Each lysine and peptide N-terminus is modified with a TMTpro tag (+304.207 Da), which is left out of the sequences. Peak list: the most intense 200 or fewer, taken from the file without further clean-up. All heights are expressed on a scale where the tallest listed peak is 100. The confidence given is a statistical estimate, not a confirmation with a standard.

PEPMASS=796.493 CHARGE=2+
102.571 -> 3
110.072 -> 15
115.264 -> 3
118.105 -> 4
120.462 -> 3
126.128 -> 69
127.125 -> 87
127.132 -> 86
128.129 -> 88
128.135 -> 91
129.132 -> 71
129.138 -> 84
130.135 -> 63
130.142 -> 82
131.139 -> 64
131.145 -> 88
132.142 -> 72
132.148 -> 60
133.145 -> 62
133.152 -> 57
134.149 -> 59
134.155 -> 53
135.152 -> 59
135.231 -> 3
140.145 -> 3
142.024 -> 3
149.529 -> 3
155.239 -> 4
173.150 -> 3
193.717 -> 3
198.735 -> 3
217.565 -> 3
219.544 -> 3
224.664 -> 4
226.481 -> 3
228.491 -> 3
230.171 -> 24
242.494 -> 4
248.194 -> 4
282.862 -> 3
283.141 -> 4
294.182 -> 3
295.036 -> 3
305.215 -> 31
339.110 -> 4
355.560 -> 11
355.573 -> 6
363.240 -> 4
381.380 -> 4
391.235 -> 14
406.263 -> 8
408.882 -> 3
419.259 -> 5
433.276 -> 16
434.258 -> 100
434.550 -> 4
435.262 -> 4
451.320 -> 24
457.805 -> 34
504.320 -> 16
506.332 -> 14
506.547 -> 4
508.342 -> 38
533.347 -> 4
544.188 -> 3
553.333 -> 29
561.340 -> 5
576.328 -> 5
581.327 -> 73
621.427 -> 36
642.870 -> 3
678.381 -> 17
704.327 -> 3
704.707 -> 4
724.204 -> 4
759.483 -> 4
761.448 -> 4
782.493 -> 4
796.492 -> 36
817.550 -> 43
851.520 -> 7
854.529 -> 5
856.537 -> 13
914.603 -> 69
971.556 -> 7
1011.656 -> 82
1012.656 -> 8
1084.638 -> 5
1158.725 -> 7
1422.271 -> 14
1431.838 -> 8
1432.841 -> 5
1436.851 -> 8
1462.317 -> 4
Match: EFPPPVLGK (confidence 0.99)
Modifications: only the fixed ones
Molecular formula: C64[13C]14H124N12[15N]4O18
Monoisotopic mass: 1590.9631 Da
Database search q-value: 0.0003
Neutral mass: 1590.971 Da
Residues whose order the peaks leave open: P5-V6
Assignments:
- 126.128: tag reporter
- 127.125: tag reporter
- 127.132: tag reporter
- 128.129: tag reporter
- 128.135: tag reporter
- 129.132: tag reporter
- 129.138: tag reporter
- 130.135: tag reporter
- 130.142: tag reporter
- 131.139: tag reporter
- 131.145: tag reporter
- 132.142: tag reporter
- 132.148: tag reporter
- 133.145: tag reporter
- 133.152: tag reporter
- 134.149: tag reporter
- 134.155: tag reporter
- 135.152: tag reporter
- 294.182: internal PPV
- 305.215: intact tag
- 391.235: internal PPPV
- 406.263: a1
- 434.258: b1
- 435.262: b1 iso1
- 451.320: y1
- 457.805: y6++
- 504.320: internal PPPVL
- 506.332: y7++
- 508.342: y2
- 553.333: a2
- 561.340: internal PPPVLG
- 581.327: b2
- 621.427: y3
- 678.381: b3
- 796.492: p++
- 817.550: y5
- 914.603: y6
- 971.556: b6
- 1011.656: y7
- 1012.656: y7 iso1
- 1084.638: b7
- 1158.725: y8

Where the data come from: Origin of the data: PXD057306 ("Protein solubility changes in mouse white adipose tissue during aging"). Material from Mus musculus was analysed. Conditions of this sample: run type: fraction series; material: white adipose tissue; fraction: basic pH reverse phase fraction 40. Digestion enzyme: trypsin. Fragmentation: HCD; instrument: Q Exactive HF.